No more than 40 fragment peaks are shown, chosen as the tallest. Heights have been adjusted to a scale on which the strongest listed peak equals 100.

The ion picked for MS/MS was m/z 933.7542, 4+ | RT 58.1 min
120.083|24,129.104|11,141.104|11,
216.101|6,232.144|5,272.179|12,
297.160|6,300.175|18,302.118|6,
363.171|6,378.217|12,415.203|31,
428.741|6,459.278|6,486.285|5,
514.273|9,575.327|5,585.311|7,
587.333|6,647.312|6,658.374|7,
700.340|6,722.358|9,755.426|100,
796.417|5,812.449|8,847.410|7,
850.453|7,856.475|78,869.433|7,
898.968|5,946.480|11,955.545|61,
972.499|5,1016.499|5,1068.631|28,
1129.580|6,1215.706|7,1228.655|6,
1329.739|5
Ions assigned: 120.083 = imm F, 216.101 = TN internal, 232.144 = y2, 272.179 = a2, 297.160 = PAQ internal, 300.175 = b2, 302.118 = WD internal, 363.171 = TNF internal, 378.217 = y7(2+), 415.203 = b3, 428.741 = y8(2+), 459.278 = y4, 514.273 = b4, 585.311 = b5, 587.333 = y5, 658.374 = y6, 700.340 = b6, 755.426 = y7, 847.410 = b7, 856.475 = y8, 946.480 = b8, 955.545 = y9, 1068.631 = y10, 1215.706 = y11, 1329.739 = y12
Peptide candidates:
1) LWDVADFVKPPQGENVFFLVTNFLVTPAQVQGR [very strong, 99%]
Modified residues: none
Calculated monoisotopic mass: 3730.9512 Da
Precursor error: +9.8 ppm
From protein: P2X purinoceptor 6 (P2RX6, O15547)
Location: 94-126

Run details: Sample source (organism): Homo sapiens. Enzyme: trypsin. Fragmented using HCD.